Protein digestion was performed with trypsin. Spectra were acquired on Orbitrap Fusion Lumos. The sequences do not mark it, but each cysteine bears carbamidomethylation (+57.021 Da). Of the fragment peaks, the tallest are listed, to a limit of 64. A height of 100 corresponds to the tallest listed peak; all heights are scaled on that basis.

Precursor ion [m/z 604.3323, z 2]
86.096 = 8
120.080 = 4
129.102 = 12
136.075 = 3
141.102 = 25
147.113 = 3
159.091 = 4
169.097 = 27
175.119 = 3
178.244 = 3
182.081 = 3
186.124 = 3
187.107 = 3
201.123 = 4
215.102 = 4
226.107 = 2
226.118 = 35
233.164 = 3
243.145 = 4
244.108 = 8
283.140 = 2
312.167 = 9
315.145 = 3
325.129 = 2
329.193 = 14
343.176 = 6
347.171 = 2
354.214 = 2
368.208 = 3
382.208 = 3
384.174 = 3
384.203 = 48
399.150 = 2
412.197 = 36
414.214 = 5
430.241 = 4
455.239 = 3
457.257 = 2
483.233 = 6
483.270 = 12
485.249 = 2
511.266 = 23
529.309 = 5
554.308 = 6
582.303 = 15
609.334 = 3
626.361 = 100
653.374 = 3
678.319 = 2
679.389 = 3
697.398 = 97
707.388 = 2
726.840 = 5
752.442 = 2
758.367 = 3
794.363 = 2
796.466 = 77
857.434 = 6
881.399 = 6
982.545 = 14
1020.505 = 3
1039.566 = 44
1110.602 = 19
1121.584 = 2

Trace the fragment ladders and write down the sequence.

Given a precursor m/z of 604.3323 and a charge of 2+, the neutral mass equals 1206.650 Da.

y fragments, read from the C-terminus, starting with one water and one proton (19.018):
y1 175.119: +156.101 = R
y3 329.193: +154.074 = a gap that fits G + P (order open)
y4 430.241: +101.048 = T
y5 529.309: +99.068 = V
y6 626.361: +97.052 = P
y7 697.398: +71.037 = A
y8 796.466: +99.068 = V
y9 982.545: +186.079 = W
y10 1039.566: +57.021 = G
y11 1110.602: +71.036 = A
Intact peptide (MH+) less the final y ion: 97.06 = P

b fragments, read from the N-terminus, starting with one proton (1.007):
b2 169.097: +168.090 = a gap that fits A + P (order open)
b3 226.118: +57.021 = G
b4 412.197: +186.079 = W
b5 511.266: +99.069 = V
b6 582.303: +71.037 = A

These steps get as far as PAGWVAPVT(154.074 Da)R, leaving the gaps open.

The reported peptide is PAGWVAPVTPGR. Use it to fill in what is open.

154.074 Da is PG, whose residues add up to 154.074.
Its calculated mass is 1206.651 Da, and the precursor gives 1206.650.

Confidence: firm, 99%
Interpreted peaks: 141.102 -> a2, 159.091 -> immonium W, 169.097 -> b2, 175.119 -> y1, 201.123 -> internal VT, 226.118 -> b3, 244.108 -> internal GW, 312.167 -> y3-NH3, 315.145 -> internal AGW, 329.193 -> y3, 343.176 -> internal GWV, 384.203 -> a4, 412.197 -> b4, 414.214 -> internal AGWV, 430.241 -> y4, 483.270 -> a5, 511.266 -> b5, 529.309 -> y5, 554.308 -> a6, 582.303 -> b6, 609.334 -> y6-NH3, 626.361 -> y6, 679.389 -> y7-H2O, 697.398 -> y7, 796.466 -> y8, 982.545 -> y9, 1039.566 -> y10, 1110.602 -> y11